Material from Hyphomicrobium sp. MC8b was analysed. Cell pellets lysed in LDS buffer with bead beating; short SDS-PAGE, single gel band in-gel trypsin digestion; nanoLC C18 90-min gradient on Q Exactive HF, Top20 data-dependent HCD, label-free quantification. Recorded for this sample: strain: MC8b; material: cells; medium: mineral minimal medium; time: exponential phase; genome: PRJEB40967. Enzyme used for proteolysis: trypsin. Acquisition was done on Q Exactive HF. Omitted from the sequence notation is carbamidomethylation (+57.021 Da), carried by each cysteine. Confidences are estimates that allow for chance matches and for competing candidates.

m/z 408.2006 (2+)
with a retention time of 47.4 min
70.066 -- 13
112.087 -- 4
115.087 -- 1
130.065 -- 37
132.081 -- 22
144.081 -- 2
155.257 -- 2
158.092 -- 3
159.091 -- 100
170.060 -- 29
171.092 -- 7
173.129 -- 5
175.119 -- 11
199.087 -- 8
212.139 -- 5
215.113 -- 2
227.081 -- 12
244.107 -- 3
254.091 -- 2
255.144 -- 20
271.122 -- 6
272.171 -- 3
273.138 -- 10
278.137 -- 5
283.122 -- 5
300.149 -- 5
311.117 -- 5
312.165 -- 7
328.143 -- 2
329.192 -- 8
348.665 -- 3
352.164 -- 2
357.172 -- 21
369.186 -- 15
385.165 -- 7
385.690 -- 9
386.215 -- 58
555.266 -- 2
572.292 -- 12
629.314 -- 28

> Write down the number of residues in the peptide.
It contains 7 residues.

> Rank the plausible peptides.
WGWGGPR 0.99

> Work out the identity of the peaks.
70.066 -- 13 [P immonium]
112.087 -- 4 [R-NH3 immonium]
115.087 -- 1 [?]
130.065 -- 37 [?]
132.081 -- 22 [?]
144.081 -- 2 [?]
155.257 -- 2 [?]
158.092 -- 3 [y1-NH3]
159.091 -- 100 [W immonium]
170.060 -- 29 [?]
171.092 -- 7 [?]
173.129 -- 5 [?]
175.119 -- 11 [y1]
199.087 -- 8 [?]
212.139 -- 5 [?]
215.113 -- 2 [?]
227.081 -- 12 [?]
244.107 -- 3 [b2]
254.091 -- 2 [?]
255.144 -- 20 [y2-NH3]
271.122 -- 6 [?]
272.171 -- 3 [y2]
273.138 -- 10 [?]
278.137 -- 5 [y5-NH3++]
283.122 -- 5 [?]
300.149 -- 5 [?]
311.117 -- 5 [?]
312.165 -- 7 [y3-NH3]
328.143 -- 2 [?]
329.192 -- 8 [y3]
348.665 -- 3 [?]
352.164 -- 2 [?]
357.172 -- 21 [?]
369.186 -- 15 [y4-NH3]
385.165 -- 7 [?]
385.690 -- 9 [?]
386.215 -- 58 [y4]
555.266 -- 2 [y5-NH3]
572.292 -- 12 [y5]
629.314 -- 28 [y6]